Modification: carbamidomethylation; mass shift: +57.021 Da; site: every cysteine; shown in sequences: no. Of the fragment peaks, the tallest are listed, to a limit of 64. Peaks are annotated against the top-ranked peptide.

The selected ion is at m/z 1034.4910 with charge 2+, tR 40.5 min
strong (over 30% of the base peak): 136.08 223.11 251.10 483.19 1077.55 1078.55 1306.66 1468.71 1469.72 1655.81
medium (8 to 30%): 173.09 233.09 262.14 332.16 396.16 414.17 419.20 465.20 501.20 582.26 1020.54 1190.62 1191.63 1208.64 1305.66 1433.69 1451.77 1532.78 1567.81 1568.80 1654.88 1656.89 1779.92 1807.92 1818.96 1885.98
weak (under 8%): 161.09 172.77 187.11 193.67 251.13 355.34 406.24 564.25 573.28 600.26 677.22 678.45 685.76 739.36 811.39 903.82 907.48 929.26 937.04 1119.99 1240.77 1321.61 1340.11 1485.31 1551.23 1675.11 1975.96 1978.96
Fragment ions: 136.08: imm(Y), 161.09: y(2)+, 173.09: AT internal, 187.11: SV internal, 223.11: a(2)+, 233.09: b(2)-H2O+, 251.10: b(2)+, 262.14: y(3)+, 396.16: b(3)-H2O+, 414.17: b(3)+, 483.19: b(4)-H2O+, 501.20: b(4)+, 582.26: b(5)-H2O+, 600.26: b(5)+, 1020.54: y(10)+, 1077.55: y(11)+, 1190.62: y(12)+, 1191.63: y(12)+ isotope, 1305.66: y(13)+, 1468.71: y(14)+, 1567.81: y(15)+, 1978.96: b(18)+
Putative peptide: SYYSVYDLGNNRVGFATAA
Conf.: confident
Mods: none; Elemental formula: C93H134N24O30; Calculated mass: 2066.9698 Da; Precursor mass error: -1.1 ppm; Intensity explained: 52%; Bond coverage: 11 of 18; Protein match: Gastricsin (PGC, P20142)

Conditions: Origin (species): Homo sapiens. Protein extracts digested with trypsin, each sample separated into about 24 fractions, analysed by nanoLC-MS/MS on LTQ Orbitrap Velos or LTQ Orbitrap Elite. The technique used to fragment the peptides was HCD.